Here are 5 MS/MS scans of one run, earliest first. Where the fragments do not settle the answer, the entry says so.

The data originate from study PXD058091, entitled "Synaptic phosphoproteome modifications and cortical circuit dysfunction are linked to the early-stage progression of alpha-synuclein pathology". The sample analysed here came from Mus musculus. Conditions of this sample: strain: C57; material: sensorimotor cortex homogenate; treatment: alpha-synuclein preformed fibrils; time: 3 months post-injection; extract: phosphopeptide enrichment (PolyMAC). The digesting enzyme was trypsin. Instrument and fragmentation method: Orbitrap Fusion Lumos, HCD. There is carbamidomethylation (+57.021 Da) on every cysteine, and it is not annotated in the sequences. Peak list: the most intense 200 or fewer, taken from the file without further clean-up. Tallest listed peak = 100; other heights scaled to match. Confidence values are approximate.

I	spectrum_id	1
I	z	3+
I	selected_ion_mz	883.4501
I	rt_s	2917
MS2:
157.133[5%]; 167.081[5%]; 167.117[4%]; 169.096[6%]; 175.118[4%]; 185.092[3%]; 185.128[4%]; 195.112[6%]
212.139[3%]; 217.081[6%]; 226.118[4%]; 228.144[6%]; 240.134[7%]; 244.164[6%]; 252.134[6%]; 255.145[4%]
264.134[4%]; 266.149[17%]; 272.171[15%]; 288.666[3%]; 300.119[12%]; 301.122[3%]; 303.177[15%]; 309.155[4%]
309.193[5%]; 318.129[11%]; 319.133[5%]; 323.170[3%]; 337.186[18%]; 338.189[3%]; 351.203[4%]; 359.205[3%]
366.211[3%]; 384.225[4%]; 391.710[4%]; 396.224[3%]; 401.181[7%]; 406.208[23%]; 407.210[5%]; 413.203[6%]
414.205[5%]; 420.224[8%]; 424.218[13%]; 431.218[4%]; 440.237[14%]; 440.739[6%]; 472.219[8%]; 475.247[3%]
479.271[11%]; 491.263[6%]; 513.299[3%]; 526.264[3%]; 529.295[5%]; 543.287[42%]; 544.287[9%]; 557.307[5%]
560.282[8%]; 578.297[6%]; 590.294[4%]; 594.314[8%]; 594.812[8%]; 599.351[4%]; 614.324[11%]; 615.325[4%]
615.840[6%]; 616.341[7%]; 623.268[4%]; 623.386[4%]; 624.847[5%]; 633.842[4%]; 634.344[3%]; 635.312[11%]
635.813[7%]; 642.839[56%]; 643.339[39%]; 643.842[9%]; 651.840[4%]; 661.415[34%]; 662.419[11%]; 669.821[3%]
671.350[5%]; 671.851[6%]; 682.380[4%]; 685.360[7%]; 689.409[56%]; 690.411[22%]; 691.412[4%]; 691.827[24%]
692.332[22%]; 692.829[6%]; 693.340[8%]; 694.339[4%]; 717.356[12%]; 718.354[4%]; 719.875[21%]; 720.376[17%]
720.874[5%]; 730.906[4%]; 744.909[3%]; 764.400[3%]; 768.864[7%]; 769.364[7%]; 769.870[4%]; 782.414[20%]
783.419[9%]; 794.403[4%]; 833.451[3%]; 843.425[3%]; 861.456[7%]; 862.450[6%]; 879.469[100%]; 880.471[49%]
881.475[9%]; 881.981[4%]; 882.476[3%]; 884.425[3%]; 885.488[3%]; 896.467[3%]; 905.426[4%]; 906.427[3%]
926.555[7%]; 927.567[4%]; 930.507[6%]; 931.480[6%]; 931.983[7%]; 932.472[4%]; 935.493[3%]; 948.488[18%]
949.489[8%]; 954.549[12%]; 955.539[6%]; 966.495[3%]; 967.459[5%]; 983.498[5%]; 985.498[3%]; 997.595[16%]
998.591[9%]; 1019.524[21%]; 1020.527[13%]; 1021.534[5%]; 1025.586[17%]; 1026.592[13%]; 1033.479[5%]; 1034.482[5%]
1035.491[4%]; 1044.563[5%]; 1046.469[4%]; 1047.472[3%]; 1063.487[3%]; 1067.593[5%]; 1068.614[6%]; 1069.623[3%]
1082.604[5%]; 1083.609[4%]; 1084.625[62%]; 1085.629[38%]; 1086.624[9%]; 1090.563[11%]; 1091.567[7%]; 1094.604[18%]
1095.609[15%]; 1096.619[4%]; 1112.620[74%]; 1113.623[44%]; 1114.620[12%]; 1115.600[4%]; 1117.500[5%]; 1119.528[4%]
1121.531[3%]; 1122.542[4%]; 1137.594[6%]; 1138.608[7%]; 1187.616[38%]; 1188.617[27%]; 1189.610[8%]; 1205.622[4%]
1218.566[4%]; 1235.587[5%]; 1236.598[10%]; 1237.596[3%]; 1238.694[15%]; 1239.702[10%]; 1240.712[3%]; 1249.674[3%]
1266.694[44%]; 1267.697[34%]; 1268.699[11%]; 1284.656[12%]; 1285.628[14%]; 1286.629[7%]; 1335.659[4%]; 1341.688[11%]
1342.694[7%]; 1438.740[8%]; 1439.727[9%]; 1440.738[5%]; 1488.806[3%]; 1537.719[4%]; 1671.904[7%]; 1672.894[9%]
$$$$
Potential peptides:
#1 RAPPGPLPPAASPGPPAAS[+79.9663]PPAAPSSPR | confident
Molecular formula: C115H183N34O36P
Matched intensity: 76%
Peak identities: 167.081 internal-SP-H2O | 167.117 internal-PP-CO | 169.096 internal-AP | 175.118 y1 | 185.092 internal-SP | 195.112 internal-PP | 228.144 b2 | 240.134 internal-PAA | 252.134 internal-PPG | 255.145 y2-NH3 | 266.149 internal-APP | 272.171 y2 | 288.666 b6 2+ | 323.170 internal-APPG | 337.186 internal-PPAA | 338.189 internal-PPAA isotope | 359.205 y3 | 391.710 y8 2+ | 420.224 internal-PGPPA | 424.218 internal-PPAAS | 440.237 y9 2+ | 440.739 y9 2+ isotope | 479.271 b5 | 491.263 internal-PGPPAA | 513.299 b11 2+ | 526.264 y5-NH3 | 543.287 y5 | 544.287 y5 isotope | 594.314 y13-H3PO4 2+ | 594.812 y13-H3PO4 2+ isotope | 614.324 y6 | 615.325 y6 isotope | 624.847 b14-H2O 2+ | 642.839 y14-H3PO4 2+ | 643.339 y14-H3PO4 2+ isotope | 643.842 y14-H3PO4 2+ 2nd isotope | 661.415 a7 | 662.419 a7 isotope | 671.350 y15-H3PO4 2+ | 671.851 y15-H3PO4 2+ isotope | 682.380 b15 2+ | 685.360 y7 | 689.409 b7 | 690.411 b7 isotope | 691.412 b7 2nd isotope | 691.827 y14 2+ | 692.332 y14 2+ isotope | 692.829 y14 2+ 2nd isotope | 719.875 y16-H3PO4 2+ | 720.376 y16-H3PO4 2+ isotope | 720.874 y16-H3PO4 2+ 2nd isotope | 730.906 b16 2+ | 764.400 y8-H2O | 768.864 y16 2+ | 769.364 y16 2+ isotope | 769.870 y16 2+ 2nd isotope | 782.414 y8 | 783.419 y8 isotope | 861.456 y9-H2O | 879.469 y9 | 880.471 y9 isotope | 881.475 y9 2nd isotope | 882.476 y9 3rd isotope | 926.555 a10 | 931.480 y21-H3PO4 2+ | 931.983 y21-H3PO4 2+ isotope | 948.488 y10-H3PO4 | 949.489 y10-H3PO4 isotope | 954.549 b10 | 997.595 a11 | 998.591 a11 isotope | 1019.524 y11-H3PO4 | 1020.527 y11-H3PO4 isotope | 1021.534 y11-H3PO4 2nd isotope | 1025.586 b11 | 1026.592 b11 isotope | 1046.469 y10 | 1047.472 y10 isotope | 1084.625 a12 | 1085.629 a12 isotope | 1086.624 a12 2nd isotope | 1090.563 y12-H3PO4 | 1091.567 y12-H3PO4 isotope | 1094.604 b12-H2O | 1095.609 b12-H2O isotope | 1096.619 b12-H2O 2nd isotope | 1112.620 b12 | 1113.623 b12 isotope | 1114.620 b12 2nd isotope | 1117.500 y11 | 1187.616 y13-H3PO4 | 1188.617 y13-H3PO4 isotope | 1189.610 y13-H3PO4 2nd isotope | 1238.694 a14 | 1239.702 a14 isotope | 1240.712 a14 2nd isotope | 1249.674 b14-NH3 | 1266.694 b14 | 1267.697 b14 isotope | 1268.699 b14 2nd isotope | 1284.656 y14-H3PO4 | 1341.688 y15-H3PO4 | 1342.694 y15-H3PO4 isotope | 1438.740 y16-H3PO4 | 1671.904 b19-H3PO4 | 1672.894 b19-H3PO4 isotope

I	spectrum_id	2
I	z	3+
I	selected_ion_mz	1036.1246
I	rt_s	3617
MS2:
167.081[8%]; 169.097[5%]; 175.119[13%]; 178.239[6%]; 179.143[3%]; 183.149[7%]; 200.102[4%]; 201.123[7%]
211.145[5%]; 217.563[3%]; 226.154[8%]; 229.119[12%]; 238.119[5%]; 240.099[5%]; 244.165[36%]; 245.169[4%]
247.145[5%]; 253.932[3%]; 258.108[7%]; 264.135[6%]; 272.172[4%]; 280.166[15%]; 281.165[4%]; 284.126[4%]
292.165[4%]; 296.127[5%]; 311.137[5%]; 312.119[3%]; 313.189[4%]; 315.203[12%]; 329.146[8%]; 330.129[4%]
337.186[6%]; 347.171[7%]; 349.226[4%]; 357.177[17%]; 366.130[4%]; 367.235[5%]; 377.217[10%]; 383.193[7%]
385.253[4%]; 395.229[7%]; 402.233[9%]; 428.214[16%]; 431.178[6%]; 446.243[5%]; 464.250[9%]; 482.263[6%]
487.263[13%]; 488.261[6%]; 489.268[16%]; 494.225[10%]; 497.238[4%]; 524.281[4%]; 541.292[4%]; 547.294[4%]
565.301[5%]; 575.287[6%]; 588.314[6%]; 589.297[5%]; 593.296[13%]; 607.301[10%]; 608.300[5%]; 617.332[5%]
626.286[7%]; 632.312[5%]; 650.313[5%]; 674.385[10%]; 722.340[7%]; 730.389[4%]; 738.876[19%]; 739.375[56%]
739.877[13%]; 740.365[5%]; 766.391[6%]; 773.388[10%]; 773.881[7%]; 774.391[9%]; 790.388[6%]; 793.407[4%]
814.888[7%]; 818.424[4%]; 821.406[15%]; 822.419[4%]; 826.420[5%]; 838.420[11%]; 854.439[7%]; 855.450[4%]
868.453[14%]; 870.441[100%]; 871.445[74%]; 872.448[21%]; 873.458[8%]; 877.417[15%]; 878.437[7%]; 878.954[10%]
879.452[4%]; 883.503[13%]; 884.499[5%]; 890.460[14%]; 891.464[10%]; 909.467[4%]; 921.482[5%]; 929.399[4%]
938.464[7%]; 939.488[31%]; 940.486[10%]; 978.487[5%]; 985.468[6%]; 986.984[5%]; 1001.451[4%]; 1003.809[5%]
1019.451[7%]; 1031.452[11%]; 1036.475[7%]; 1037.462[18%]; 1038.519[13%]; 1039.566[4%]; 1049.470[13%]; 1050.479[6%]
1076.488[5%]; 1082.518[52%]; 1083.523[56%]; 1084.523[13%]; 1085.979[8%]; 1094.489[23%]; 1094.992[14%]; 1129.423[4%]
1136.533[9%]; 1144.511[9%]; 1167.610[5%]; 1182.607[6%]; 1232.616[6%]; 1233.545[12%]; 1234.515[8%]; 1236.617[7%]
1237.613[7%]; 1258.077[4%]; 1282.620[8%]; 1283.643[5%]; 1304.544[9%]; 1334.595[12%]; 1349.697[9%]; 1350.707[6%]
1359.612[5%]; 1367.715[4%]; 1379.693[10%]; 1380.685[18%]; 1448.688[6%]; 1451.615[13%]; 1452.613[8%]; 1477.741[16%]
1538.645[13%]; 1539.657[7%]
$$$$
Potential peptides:
#1 KYSDVEVPASVTGHSFAS[+79.9663]DGDSGTCSPLR | probable
Molecular formula: C127H197N36O51PS
Matched intensity: 15%
Peak identities: 175.119 y1 | 292.165 b2 | 385.253 y3 | 494.225 b4 | 565.301 a5 | 575.287 b5-H2O | 593.296 b5 | 632.312 y5 | 722.340 b6 | 790.388 y7 | 793.407 a7 | 821.406 b7 | 877.417 y8 | 1031.452 y10-H2O | 1049.470 y10 | 1050.479 y10 isotope | 1094.489 y22-H3PO4 2+ | 1094.992 y22-H3PO4 2+ isotope | 1258.077 y25-H3PO4 2+ | 1304.544 y13-H3PO4 | 1451.615 y14-H3PO4 | 1452.613 y14-H3PO4 isotope | 1538.645 y15-H3PO4 | 1539.657 y15-H3PO4 isotope

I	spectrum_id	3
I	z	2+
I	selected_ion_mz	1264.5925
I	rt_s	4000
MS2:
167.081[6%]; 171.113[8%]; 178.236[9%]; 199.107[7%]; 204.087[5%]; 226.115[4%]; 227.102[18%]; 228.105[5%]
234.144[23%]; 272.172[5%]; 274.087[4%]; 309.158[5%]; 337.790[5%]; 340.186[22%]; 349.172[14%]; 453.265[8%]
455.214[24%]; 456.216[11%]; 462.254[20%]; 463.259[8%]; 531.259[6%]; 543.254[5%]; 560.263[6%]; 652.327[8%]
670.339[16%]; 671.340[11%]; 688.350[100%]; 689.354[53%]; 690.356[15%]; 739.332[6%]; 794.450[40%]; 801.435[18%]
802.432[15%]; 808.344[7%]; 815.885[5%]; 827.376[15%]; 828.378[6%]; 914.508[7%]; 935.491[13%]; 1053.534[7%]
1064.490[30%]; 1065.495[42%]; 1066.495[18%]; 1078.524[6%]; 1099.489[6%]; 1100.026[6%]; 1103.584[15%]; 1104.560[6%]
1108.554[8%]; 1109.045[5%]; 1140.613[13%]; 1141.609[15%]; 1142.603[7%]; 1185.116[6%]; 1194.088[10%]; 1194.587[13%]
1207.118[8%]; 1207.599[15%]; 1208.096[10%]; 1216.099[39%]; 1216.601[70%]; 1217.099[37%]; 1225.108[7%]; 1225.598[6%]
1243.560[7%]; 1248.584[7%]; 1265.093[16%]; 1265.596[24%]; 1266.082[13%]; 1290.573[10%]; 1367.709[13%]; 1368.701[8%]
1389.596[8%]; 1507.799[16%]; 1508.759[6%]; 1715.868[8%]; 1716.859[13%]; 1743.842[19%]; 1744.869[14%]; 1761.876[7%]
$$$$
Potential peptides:
#1 TPQPCSRPAS[+79.9663]PEPELLPELDSK | probable
Molecular formula: C105H171N28O40PS
Matched intensity: 39%
Peak identities: 171.113 a2 | 199.107 b2 | 234.144 y2 | 309.158 b3-H2O | 340.186 internal-PEL | 349.172 y3 | 455.214 internal-PELD | 456.216 internal-PELD isotope | 462.254 y4 | 463.259 y4 isotope | 670.339 y6-H2O | 671.340 y6-H2O isotope | 688.350 y6 | 689.354 y6 isotope | 690.356 y6 2nd isotope | 801.435 y7 | 802.432 y7 isotope | 827.376 b7 | 828.378 b7 isotope | 1064.490 b10-H3PO4 | 1140.613 y10 | 1141.609 y10 isotope | 1142.603 y10 2nd isotope

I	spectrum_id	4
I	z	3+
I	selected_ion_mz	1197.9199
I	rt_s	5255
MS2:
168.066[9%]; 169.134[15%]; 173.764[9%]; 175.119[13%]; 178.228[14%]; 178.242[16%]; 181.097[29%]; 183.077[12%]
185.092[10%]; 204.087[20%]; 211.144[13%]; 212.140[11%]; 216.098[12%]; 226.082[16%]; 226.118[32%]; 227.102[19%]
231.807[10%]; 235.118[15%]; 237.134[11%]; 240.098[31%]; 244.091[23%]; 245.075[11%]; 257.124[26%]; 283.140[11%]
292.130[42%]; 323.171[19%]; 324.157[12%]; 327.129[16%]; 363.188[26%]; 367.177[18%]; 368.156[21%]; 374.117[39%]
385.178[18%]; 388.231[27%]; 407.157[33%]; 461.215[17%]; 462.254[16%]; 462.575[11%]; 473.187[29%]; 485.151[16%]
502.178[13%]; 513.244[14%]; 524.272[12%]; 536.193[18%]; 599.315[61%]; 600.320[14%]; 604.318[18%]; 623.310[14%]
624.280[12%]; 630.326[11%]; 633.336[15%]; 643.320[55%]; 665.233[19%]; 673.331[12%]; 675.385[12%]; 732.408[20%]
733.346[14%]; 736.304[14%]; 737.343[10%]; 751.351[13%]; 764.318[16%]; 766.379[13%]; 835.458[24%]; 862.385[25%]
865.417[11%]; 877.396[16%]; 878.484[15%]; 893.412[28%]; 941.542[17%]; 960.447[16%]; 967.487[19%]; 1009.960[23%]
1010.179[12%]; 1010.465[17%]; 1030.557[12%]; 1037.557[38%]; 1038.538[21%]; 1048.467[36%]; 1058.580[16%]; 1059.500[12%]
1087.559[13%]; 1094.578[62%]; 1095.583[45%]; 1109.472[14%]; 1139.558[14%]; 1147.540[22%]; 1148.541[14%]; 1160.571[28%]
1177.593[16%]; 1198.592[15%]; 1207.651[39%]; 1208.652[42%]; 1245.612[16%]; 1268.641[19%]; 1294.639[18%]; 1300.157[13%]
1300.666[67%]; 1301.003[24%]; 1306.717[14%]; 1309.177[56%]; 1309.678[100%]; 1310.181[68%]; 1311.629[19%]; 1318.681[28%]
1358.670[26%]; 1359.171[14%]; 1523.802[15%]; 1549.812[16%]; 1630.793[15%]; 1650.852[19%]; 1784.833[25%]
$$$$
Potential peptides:
#1 YQDEEVLPPEHIS[+79.9663]PQVTNEVLGPELVHVSEK | probable
Molecular formula: C156H244N39O56P
Matched intensity: 39%
Peak identities: 292.130 b2 | 363.188 y3 | 374.117 internal-DEE | 407.157 b3 | 461.215 internal-PPEH | 462.254 y4 | 473.187 internal-DEEV | 502.178 internal-QDEE | 536.193 b4 | 599.315 y5 | 600.320 y5 isotope | 665.233 b5 | 764.318 b6 | 877.396 b7 | 1037.557 y9 | 1094.578 y10 | 1095.583 y10 isotope | 1207.651 y11 | 1208.652 y11 isotope | 1300.666 y23-H2O 2+ | 1306.717 y12 | 1309.177 y24-H3PO4 2+ | 1309.678 y24-H3PO4 2+ isotope | 1310.181 y24-H3PO4 2+ 2nd isotope | 1549.812 y14 | 1650.852 y15

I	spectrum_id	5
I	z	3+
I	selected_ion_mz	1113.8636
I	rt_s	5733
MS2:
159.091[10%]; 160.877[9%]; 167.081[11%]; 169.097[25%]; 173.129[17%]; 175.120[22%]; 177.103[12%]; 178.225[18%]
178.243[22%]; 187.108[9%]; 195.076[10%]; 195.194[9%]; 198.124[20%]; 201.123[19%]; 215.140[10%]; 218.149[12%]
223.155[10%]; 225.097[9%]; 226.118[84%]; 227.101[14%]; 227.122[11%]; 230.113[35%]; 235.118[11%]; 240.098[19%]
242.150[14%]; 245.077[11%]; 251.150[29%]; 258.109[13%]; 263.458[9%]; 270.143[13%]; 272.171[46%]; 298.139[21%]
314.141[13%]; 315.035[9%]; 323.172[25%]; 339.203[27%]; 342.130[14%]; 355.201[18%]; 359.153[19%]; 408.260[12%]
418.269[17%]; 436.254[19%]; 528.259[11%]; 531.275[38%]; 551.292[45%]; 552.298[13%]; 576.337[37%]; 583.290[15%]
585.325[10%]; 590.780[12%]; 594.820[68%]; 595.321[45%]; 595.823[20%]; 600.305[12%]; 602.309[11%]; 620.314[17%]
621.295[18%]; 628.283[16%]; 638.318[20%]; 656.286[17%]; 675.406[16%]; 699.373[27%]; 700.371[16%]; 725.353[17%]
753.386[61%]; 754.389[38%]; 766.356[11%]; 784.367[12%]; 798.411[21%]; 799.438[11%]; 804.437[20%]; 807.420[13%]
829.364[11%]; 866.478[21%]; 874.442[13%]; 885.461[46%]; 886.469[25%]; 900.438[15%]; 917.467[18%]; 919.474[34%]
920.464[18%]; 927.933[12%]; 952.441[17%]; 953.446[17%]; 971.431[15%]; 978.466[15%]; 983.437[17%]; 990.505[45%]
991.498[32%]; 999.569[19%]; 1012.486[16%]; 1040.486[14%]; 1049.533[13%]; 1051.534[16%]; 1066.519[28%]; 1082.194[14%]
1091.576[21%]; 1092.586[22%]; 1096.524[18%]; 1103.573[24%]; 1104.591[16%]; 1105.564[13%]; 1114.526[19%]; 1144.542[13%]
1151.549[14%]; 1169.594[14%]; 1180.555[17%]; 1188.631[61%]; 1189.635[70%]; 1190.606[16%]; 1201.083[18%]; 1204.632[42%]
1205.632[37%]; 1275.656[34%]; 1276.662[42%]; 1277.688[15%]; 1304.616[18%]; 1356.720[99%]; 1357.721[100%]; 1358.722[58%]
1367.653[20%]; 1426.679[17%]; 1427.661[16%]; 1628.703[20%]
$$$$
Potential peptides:
#1 HLSNVSSTGS[+79.9663]IDM[+15.9949]VDSPQLATLADEVSASLAK | possible
#2 HLSNVSST[+79.9663]GSIDM[+15.9949]VDSPQLATLADEVSASLAK | possible
#3 HLSNVSS[+79.9663]TGSIDM[+15.9949]VDSPQLATLADEVSASLAK | unlikely
Peak identities, taking the likeliest candidate: 201.123 y2-NH3 | 218.149 y2 | 223.155 a2 | 251.150 b2 | 339.203 internal-PQL | 418.269 y4 | 551.292 b5 | 552.298 b5 isotope | 576.337 y6 | 590.780 b12-H3PO4 2+ | 620.314 b6-H2O | 621.295 b6-NH3 | 638.318 b6 | 675.406 y7 | 725.353 b7 | 804.437 y8 | 919.474 y9 | 952.441 b10-H3PO4 | 953.446 b10-H3PO4 isotope | 990.505 y10 | 1103.573 y11 | 1180.555 b12-H3PO4 | 1204.632 y12 | 1205.632 y12 isotope | 1275.656 y13 | 1276.662 y13 isotope | 1426.679 b14-H3PO4 | 1628.703 b16-H3PO4